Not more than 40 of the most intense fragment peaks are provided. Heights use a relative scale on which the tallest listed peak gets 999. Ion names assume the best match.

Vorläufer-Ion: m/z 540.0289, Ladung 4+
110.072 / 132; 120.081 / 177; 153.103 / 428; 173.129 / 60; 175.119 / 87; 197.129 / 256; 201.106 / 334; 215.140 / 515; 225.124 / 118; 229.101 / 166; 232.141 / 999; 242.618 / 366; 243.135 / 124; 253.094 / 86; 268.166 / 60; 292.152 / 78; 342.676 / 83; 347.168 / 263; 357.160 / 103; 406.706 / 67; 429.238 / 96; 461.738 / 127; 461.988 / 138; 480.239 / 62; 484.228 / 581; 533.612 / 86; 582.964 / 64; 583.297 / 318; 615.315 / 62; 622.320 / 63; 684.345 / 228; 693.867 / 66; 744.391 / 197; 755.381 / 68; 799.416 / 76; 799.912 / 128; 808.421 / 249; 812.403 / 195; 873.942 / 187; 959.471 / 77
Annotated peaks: 175.119 = y1, 232.141 = y2, 347.168 = y3, 484.228 = y4, 242.618 = y4++, 583.297 = y5, 292.152 = y5++, 684.345 = y6, 342.676 = y6++, 755.381 = y7, 812.403 = y8, 406.706 = y8++, 959.471 = y9, 480.239 = y9++, 693.867 = y13++, 744.391 = y14++, 808.421 = y15++, 873.942 = y16++, 582.964 = y16+++, 615.315 = y17+++, 461.738 = y17++++, 243.135 = b2, 799.416 = y15-H2O++, 799.912 = y15-NH3++, 225.124 = b2-H2O, 215.140 = a2, 201.106 = int(PM-CO), 229.101 = int(PM), 253.094 = int(HD), 357.160 = int(PMQ), 110.072 = H immonium, 120.081 = F immonium, 461.988 = y17++++ 13C
Possible identities: {"ELAPMQTARSLFGATVHDGR": 0.99}
Chemical formula: C92H149N29O29S
Precursor mass error: +3.2 ppm
Share of listed intensity explained: 86%
Cleavages seen: 15 of 19
Species: Homo sapiens

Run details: Sampled organism(s): Homo sapiens. Protein digestion was performed with trypsin. Fragmentation by HCD.